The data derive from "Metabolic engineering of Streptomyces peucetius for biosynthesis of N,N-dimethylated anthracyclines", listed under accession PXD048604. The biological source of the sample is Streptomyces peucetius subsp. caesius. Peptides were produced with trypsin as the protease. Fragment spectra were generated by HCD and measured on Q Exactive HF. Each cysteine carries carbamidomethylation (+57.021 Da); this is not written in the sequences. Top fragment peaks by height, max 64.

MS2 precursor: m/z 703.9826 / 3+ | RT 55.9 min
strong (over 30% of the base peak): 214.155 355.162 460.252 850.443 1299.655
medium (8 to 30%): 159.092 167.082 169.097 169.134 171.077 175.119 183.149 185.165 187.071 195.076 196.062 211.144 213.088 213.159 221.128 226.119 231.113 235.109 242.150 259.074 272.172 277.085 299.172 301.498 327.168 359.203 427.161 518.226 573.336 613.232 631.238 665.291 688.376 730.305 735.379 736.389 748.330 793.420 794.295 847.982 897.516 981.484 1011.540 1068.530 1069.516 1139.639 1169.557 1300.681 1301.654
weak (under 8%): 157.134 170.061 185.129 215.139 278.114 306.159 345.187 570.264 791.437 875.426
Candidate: EM[Oxidation]PAGEYFTSMGGYLTSRP (confidence 99%)
Modifications: oxidation on M2
Monoisotopic mass: 2108.9183 Da
Explained intensity: 50%
Backbone bonds with an ion: 12 of 18
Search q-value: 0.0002
Observed mass: 2108.926 Da
Residues the ladder does not order: E1-M2, P3-E6, T9-S10, R18-P19
Fragment ions:
| m/z | ion |
|---|---|
| 272.172 | y2 |
| 359.203 | y3 |
| 460.252 | y4 |
| 573.336 | y5 |
| 736.389 | y6 |
| 793.420 | y7 |
| 850.443 | y8 |
| 981.484 | y9 |
| 1169.557 | y11 |
| 277.085 | b2 |
| 631.238 | b6 |
| 794.295 | b7 |
| 213.088 | b2-CH4SO |
| 259.074 | b2-H2O |
| 427.161 | b4-H2O |
| 613.232 | b6-H2O |
| 730.305 | b7-CH4SO |
| 226.119 | internal-PAG |
| 278.114 | internal-GGY |
| 345.187 | internal-TSR |
| 355.162 | internal-PAGE |
| 518.226 | internal-PAGEY |
| 665.291 | internal-PAGEYF |